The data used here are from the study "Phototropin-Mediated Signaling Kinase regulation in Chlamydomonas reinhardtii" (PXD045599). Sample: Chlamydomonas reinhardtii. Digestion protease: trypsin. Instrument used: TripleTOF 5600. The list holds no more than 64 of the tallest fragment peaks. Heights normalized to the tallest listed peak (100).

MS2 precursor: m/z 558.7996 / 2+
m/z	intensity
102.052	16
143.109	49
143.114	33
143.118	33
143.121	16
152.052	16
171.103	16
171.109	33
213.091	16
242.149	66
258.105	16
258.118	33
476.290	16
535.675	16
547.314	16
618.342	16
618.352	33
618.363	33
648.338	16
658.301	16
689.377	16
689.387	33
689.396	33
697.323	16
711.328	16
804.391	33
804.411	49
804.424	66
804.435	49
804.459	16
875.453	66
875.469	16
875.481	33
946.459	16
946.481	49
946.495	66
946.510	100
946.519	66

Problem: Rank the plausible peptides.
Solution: AVAADAAAETVK (99%)

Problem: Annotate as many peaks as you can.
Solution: 143.118 = a2, 242.149 = b3, 547.314 = y5, 618.342 = y6, 689.387 = y7, 804.411 = y8, 875.453 = y9, 946.481 = y10

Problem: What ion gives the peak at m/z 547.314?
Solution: m/z 547.314 is y5: the last 5 residues (AETVK), charge 1+.